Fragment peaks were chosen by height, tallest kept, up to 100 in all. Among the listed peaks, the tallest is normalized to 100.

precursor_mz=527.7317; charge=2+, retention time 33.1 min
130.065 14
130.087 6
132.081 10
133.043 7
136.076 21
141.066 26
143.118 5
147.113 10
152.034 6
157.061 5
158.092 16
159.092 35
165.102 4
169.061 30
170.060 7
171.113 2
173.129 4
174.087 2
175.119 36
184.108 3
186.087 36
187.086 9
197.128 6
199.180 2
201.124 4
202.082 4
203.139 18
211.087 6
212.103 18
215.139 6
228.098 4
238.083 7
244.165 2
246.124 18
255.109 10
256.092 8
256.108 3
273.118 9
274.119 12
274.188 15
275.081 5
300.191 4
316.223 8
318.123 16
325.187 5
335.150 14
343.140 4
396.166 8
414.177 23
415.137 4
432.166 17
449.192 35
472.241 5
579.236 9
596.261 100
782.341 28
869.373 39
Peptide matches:
#1 ANSWFNC[Carbamidomethyl]R, probability 99%
Modifications: carbamidomethylation on C7
Precursor mass error: +3.6 ppm
Matched intensity: 64%
Bond coverage: 6 of 7
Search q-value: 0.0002
Measured neutral mass: 1053.449 Da
Residues the ladder does not order: A1-N2
Annotated peaks:
m/z 133.043: immonium C(cam)
m/z 158.092: a2
m/z 159.092: immonium W
m/z 169.061: b2-NH3
m/z 174.087: internal NS-CO
m/z 175.119: y1
m/z 186.087: b2
m/z 202.082: internal NS
m/z 246.124: internal SW-CO
m/z 255.109: b3-H2O
m/z 256.092: b3-NH3
m/z 256.108: internal SW-H2O
m/z 273.118: b3
m/z 274.119: internal SW
m/z 275.081: internal NC[Carbamidomethyl]
m/z 318.123: y2-NH3
m/z 335.150: y2
m/z 432.166: y3-NH3
m/z 449.192: y3
m/z 579.236: y4-NH3
m/z 596.261: y4
m/z 782.341: y5
m/z 869.373: y6

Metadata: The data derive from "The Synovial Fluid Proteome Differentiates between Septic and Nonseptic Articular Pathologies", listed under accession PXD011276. Source species: Equus caballus. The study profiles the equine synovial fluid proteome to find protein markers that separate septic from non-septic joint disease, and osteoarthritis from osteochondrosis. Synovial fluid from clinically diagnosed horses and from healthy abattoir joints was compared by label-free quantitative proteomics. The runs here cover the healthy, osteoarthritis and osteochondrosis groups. Sample details: material: synovial fluid; health: osteoarthritis; extract: ProteoMiner low-abundance protein enrichment, on-bead tryptic digest. Proteins were digested with trypsin. Mass spectrometer used: Q Exactive.